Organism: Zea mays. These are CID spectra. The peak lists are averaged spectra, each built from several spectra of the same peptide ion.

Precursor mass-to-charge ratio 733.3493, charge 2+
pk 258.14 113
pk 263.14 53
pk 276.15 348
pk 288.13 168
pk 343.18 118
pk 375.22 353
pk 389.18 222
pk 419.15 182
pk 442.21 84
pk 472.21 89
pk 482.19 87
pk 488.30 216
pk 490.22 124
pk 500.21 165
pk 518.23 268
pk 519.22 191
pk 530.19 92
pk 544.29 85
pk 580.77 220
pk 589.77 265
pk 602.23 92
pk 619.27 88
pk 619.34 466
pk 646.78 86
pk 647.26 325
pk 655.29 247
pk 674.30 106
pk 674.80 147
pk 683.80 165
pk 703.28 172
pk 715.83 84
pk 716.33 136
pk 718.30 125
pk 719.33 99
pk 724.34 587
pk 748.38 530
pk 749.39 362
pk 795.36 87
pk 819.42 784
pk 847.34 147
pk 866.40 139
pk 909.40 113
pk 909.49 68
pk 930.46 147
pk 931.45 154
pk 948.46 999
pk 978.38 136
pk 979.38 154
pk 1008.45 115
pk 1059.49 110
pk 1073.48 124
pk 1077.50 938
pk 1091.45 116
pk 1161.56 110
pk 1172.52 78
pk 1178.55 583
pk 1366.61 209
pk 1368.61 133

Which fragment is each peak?
276.15 [y2 +EK], 375.22 [y3 +V], 488.30 [y4 +L], 619.34 [y5 +M], 748.38 [y6 +E], 819.42 [y7 +A], 948.46 [y8 +E], 1077.50 [y9 +E], 1178.55 [y10 +T], 589.77 [y10²⁺], 655.29 [y11²⁺ +M], 1366.61 [y12 +G], 683.80 [y12²⁺], 288.13 [b3 +VGM], 389.18 [b4 +T], 518.23 [b5 +E], 647.26 [b6 +E], 718.30 [b7 +A], 847.34 [b8 +E], 978.38 [b9 +M], 1091.45 [b10 +L], 258.14 [y2-H2O], 930.46 [y8-H2O], 931.45 [y8-NH3], 1059.49 [y9-H2O], 580.77 [y10-H2O²⁺], 646.78 [y11-NH3²⁺], 674.80 [y12-H2O²⁺], 500.21 [b5-H2O], 1172.52 [b11-H2O], 490.22 [a5], 619.27 [a6], 724.34 [precursor-H2O²⁺], 419.15 [int GMTE], 519.22 [b5 iso1], 749.39 [y6 iso1], 979.38 [b9 iso1]

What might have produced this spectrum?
{"VGMTEEAEMLVEK": "very high"}

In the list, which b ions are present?
b3, b4, b5, b6, b7, b8, b9 and b10.

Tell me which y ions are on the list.
y2, y3, y4, y5, y6, y7, y8, y9, y10, y11 and y12.